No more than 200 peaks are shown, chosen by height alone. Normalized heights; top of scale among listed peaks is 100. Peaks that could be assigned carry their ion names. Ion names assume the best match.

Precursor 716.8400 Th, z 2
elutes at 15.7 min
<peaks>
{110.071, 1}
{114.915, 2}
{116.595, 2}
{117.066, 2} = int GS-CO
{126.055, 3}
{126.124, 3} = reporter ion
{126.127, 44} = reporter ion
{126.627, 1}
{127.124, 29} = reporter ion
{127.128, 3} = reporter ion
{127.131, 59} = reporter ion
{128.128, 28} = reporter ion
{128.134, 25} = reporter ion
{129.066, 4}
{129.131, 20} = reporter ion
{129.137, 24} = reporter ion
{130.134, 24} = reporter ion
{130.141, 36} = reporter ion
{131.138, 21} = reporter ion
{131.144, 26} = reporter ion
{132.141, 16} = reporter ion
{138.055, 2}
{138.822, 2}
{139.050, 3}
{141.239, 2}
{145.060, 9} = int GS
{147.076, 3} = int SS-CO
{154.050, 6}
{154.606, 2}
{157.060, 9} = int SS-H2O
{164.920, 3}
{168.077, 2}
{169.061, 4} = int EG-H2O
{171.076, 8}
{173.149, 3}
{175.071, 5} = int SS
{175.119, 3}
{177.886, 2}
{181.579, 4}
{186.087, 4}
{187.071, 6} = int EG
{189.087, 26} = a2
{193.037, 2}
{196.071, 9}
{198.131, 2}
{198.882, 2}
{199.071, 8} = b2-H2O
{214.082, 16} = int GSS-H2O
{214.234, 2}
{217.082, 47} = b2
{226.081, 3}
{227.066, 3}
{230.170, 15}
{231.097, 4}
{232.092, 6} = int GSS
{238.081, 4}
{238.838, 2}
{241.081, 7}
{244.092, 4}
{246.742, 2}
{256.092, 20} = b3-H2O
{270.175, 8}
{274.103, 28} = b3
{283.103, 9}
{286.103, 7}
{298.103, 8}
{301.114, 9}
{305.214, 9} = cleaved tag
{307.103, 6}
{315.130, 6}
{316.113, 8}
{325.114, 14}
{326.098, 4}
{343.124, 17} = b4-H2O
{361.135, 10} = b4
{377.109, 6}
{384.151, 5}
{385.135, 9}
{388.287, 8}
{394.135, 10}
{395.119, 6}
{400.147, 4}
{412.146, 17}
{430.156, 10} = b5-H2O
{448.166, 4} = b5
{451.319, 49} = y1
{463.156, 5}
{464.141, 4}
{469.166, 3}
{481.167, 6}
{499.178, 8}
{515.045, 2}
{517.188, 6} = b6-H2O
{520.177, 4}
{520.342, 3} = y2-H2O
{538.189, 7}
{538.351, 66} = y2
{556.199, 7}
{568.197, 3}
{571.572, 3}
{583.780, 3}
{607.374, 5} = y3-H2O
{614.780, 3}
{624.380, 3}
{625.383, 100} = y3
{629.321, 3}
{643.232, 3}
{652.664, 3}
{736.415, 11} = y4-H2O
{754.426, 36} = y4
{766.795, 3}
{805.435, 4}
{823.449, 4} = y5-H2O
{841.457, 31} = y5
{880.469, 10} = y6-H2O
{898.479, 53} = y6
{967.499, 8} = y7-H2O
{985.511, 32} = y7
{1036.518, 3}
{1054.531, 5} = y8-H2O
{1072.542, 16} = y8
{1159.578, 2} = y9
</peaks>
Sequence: SEGSSSGSESSK[+304.2071] - 99%
Formula: C49[13C]7H94N14[15N]2O27
Precursor error: +0.3 ppm
Explained intensity: 75%
Backbone bonds with an ion: 10 of 11
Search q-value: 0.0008
Protein match: Methylenetetrahydrofolate reductase (NADPH) (Mthfr, Q9WU20)
Residues the ladder does not order: S1-E2

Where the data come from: The sample is from Mus musculus. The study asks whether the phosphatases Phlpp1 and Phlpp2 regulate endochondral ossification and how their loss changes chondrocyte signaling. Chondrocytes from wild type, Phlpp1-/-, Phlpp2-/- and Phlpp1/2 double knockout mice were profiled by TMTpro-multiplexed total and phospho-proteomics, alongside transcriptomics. Sample conditions: material: chondrocytes; extract: total protein (unenriched); fraction: 04. Cleavage enzyme: trypsin. Instrument | Orbitrap Fusion Lumos.